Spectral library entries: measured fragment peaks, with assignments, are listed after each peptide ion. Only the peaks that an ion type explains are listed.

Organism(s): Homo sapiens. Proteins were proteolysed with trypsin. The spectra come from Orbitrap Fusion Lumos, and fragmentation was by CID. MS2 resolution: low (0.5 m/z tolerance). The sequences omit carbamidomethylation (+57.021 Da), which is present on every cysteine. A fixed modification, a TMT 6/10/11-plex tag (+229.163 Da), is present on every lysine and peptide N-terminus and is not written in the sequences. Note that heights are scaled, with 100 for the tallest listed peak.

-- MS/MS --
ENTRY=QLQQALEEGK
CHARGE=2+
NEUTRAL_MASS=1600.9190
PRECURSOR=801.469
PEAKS
MZ=330.18|INT=16 a1
MZ=358.24|INT=48 b1
MZ=376.25|INT=19 y1
MZ=433.28|INT=70 y2
MZ=443.32|INT=11 a2
MZ=471.30|INT=42 b2
MZ=544.28|INT=10 y3-H2O
MZ=562.32|INT=68 y3
MZ=571.39|INT=8 a3
MZ=599.34|INT=58 b3
MZ=673.40|INT=8 y4-H2O
MZ=691.39|INT=52 y4
MZ=699.48|INT=12 a4
MZ=727.41|INT=80 b4
MZ=781.42|INT=8 b5-NH3
MZ=786.38|INT=8 y5-H2O
MZ=792.77|INT=100 precursor-H2O^2+
MZ=804.43|INT=6 y5
MZ=875.54|INT=64 y6
MZ=911.55|INT=49 b6
MZ=985.49|INT=9 y7-H2O
MZ=986.56|INT=14 y7-NH3
MZ=1003.54|INT=47 y7
MZ=1012.58|INT=6 a7
MZ=1040.60|INT=60 b7
MZ=1113.59|INT=7 y8-H2O
MZ=1114.61|INT=21 y8-NH3
MZ=1131.59|INT=48 y8
MZ=1141.59|INT=7 a8
MZ=1169.63|INT=73 b8
MZ=1226.72|INT=17 b9 or y9-H2O
MZ=1244.69|INT=93 y9
Posterior probability: 99%